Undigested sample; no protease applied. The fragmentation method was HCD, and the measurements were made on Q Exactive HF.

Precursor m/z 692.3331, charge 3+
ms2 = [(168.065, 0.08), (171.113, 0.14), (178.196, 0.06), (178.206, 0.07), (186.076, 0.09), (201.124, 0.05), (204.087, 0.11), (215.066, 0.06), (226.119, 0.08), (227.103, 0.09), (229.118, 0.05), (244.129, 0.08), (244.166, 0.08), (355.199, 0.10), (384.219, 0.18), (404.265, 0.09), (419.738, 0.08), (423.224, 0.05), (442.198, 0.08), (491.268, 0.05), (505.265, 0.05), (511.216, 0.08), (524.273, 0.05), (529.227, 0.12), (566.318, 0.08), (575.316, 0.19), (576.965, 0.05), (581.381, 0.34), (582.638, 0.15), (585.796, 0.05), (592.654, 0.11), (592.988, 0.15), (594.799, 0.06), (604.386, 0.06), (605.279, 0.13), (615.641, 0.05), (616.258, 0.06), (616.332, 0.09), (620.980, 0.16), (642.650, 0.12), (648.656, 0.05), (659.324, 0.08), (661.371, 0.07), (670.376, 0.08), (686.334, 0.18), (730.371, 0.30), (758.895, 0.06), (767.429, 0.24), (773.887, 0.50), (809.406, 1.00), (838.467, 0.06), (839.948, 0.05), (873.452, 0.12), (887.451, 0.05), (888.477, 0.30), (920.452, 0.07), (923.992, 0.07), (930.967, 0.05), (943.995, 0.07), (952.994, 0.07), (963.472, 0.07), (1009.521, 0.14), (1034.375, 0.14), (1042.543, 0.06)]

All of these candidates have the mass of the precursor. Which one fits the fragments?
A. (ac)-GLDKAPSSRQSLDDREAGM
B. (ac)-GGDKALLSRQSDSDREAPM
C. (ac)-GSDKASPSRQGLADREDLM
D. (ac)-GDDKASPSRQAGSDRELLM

Candidate D. b and y ion matches: 1 for A, 1 for B, 2 for C and 12 for D.

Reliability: 99%
Annotation:
809.41: y(15)(2+)
773.89: y(14)(2+)
730.37: y(13)(2+)
686.33: prec-H2O(3+)
620.98: y(17)(3+)
582.64: y(16)(3+)
529.23: b(5)
873.45: y(16)(2+)
511.22: b(5)-H2O
659.32: y(18)(3+)
661.37: y(5)
963.47: b(18)(2+)
920.45: y(8)
215.07: b(2)
616.26: b(6)
505.27: y(4)
930.97: y(17)(2+)